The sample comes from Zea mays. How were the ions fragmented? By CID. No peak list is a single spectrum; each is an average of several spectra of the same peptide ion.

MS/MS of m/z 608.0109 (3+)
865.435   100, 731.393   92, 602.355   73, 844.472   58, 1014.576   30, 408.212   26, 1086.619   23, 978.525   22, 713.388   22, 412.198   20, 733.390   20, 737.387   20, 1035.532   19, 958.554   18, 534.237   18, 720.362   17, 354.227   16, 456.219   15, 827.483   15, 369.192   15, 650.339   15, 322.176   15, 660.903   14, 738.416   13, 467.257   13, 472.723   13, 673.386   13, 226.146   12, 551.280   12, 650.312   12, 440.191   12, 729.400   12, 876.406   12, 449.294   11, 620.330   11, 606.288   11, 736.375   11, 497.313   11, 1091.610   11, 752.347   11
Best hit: AAAAGNPALAGLIESGALVR
Match confidence: good
Other candidates: n/a
Matched intensity: 53% | Bond coverage: 7 of 19
Matched peaks: 602.355 is y6; 731.393 is y7; 844.472 is y8; 1014.576 is y10; 456.219 is b6; 737.387 is b9; 865.435 is b11; 978.525 is b12; 1091.610 is b13; 713.388 is y7-H2O; 606.288 is b8-H2O; 720.362 is b9-NH3